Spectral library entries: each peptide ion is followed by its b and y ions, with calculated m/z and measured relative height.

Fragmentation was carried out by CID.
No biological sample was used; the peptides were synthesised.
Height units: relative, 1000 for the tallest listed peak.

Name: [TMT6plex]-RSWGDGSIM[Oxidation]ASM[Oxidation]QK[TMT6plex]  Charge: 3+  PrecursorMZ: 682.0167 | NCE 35
376.276 [100] = y1
416.219 [1000] = b5^2
504.334 [200] = y2
544.788 [100] = b8^2
618.306 [300] = b9^2
651.370 [100] = y3
697.340 [100] = b11^2
738.402 [100] = y4
1213.612 [200] = y9

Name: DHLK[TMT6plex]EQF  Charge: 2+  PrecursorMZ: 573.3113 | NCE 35
166.086 [20] = y1
253.093 [420] = b2
294.145 [40] = y2
362.221 [160] = b4^2
366.177 [280] = b3
390.726 [10] = y4^2
423.187 [30] = y3
426.742 [240] = b5^2
447.268 [80] = y5^2
490.772 [1000] = b6^2
515.798 [290] = y6^2
723.435 [210] = b4
780.445 [410] = y4
852.478 [170] = b5
893.529 [350] = y5

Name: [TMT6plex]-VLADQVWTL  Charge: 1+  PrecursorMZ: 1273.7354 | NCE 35
442.323 [80] = b2
513.360 [80] = b3
628.387 [630] = b4
756.445 [620] = b5
855.514 [1000] = b6
945.504 [10] = y8
1041.593 [610] = b7
1142.641 [440] = b8

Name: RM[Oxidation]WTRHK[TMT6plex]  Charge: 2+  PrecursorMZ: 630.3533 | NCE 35
376.276 [500] = y1
442.719 [100] = b6^2
478.785 [20] = y5^2
490.223 [30] = b3
513.335 [480] = y2
552.303 [20] = y6^2
591.271 [40] = b4
747.372 [1000] = b5
770.483 [10] = y4
884.431 [170] = b6
956.563 [20] = y5
1103.598 [70] = y6

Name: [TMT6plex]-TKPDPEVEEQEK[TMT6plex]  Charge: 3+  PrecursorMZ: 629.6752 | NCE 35
230.160 [295] = b2^2
317.192 [126] = y3^2
331.218 [53] = b1
376.276 [842] = y1
381.713 [32] = y4^2
446.235 [116] = y5^2
449.248 [105] = b6^2
459.313 [568] = b2
495.769 [168] = y6^2
498.782 [537] = b7^2
505.318 [874] = y2
556.366 [242] = b3
560.290 [95] = y7^2
563.303 [568] = b8^2
608.817 [684] = y8^2
666.330 [32] = y9^2
671.393 [326] = b4
691.854 [895] = b10^2
714.856 [674] = y10^2
756.375 [1000] = b11^2
762.419 [305] = y4
768.445 [53] = b5
778.904 [11] = y11^2
891.462 [284] = y5
897.488 [137] = b6
990.531 [42] = y6
996.556 [137] = b7
1125.599 [84] = b8
1254.641 [42] = b9

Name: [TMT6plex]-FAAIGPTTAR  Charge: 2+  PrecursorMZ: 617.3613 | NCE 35
175.119 [30] = y1
246.156 [20] = y2
347.204 [20] = y3
377.239 [480] = b1
448.276 [520] = b2
519.313 [880] = b3
545.304 [200] = y5
602.326 [710] = y6
632.397 [710] = b4
689.418 [620] = b5
715.410 [430] = y7
786.471 [590] = b6
857.484 [1000] = y9
887.519 [180] = b7
988.567 [140] = b8
1059.604 [210] = b9